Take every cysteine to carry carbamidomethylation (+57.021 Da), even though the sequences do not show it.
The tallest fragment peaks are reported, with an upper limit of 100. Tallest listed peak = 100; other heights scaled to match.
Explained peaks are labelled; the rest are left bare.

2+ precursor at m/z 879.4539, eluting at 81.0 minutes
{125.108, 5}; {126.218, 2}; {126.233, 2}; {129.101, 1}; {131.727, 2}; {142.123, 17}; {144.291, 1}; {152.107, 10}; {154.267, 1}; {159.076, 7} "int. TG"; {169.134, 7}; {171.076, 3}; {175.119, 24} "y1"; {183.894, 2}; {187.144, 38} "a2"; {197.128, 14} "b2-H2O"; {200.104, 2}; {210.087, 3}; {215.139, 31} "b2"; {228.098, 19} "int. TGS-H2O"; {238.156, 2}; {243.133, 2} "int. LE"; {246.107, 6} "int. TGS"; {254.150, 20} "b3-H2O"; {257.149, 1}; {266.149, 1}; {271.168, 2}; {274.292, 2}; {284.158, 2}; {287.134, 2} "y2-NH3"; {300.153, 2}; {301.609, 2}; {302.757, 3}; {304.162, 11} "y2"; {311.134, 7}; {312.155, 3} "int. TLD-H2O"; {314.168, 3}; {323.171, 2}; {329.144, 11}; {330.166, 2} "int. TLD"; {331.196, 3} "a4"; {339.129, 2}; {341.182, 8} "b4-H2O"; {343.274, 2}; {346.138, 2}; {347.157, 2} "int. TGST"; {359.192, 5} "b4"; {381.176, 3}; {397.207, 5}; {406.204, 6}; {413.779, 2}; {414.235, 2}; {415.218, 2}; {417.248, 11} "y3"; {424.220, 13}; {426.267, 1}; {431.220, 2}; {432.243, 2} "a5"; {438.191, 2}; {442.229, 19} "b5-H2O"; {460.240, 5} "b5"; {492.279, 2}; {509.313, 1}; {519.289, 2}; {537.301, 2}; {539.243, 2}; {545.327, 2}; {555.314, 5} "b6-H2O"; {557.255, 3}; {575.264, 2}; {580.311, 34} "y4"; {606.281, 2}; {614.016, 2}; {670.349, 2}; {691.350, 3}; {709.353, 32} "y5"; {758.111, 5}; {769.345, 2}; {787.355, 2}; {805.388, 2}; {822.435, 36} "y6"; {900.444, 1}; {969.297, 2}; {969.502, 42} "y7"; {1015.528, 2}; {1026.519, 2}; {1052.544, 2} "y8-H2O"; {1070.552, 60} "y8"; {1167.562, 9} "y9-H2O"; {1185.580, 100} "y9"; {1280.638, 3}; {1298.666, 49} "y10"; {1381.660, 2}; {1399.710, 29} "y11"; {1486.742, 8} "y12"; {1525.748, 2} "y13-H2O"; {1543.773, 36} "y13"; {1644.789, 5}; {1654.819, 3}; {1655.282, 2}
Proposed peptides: {"LTGSTLDTFLEYIER": "99%"}
Mods: none; Chemical formula: C79H124N18O27; Calculated mass: 1756.8883 Da; Mass error: +2.8 ppm; Bonds covered: 13 of 14; Observed mass: 1756.893 Da; Order not fixed by the main ion series: L1-T2

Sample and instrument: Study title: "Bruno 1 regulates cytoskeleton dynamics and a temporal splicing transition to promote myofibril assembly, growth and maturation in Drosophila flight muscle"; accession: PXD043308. The material is from Drosophila melanogaster. Recorded for this sample: material: flight muscle. The peptides come from proteins digested with trypsin. Peptides were fragmented with HCD and the spectra were recorded on Q Exactive HF.